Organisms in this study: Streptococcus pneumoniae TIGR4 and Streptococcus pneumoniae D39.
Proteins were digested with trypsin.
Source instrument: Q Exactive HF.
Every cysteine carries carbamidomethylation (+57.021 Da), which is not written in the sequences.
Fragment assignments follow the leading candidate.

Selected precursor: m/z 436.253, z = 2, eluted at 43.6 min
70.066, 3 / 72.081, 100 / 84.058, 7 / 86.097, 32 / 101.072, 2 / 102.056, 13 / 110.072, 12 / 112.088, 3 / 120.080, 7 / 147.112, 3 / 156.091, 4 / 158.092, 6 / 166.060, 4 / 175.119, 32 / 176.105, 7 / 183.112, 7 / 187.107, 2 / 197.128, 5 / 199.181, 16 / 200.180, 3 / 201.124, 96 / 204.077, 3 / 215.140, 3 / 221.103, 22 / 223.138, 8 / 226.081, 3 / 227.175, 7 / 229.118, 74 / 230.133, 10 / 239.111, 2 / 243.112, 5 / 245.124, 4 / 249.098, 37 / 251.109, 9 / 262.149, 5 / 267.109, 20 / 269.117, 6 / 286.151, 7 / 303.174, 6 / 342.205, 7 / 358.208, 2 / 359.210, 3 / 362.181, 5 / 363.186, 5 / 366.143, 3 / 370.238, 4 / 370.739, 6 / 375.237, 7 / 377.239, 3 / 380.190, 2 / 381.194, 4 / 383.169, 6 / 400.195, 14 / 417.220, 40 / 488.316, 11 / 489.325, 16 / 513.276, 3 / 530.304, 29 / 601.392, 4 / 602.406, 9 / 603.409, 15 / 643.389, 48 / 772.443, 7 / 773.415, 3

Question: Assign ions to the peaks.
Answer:
mz,ion
72.081,imm. V
86.097,imm. L/I
101.072,imm. Q
102.056,imm. E
112.088,imm. R-NH3
158.092,y1-NH3
175.119,y1
199.181,int(LI-CO)
201.124,a2
227.175,int(LI)
229.118,b2
286.151,y2-NH3
303.174,y2
342.205,b3
400.195,y3-NH3
417.220,y3
513.276,y4-NH3
530.304,y4
643.389,y5

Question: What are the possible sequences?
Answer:
  VELINQR [0.99]

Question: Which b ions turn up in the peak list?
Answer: b2 and b3.

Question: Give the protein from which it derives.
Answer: UDP-glucose 6-dehydrogenase (cps2K, Q9ZIH8, Streptococcus pneumoniae), residues 35 to 41.

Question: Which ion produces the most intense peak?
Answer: That's imm. V at m/z 72.081, in other words the immonium ion of valine.

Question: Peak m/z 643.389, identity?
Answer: The signal at m/z 643.389 corresponds to y5, namely the last 5 residues (LINQR), charge 1+.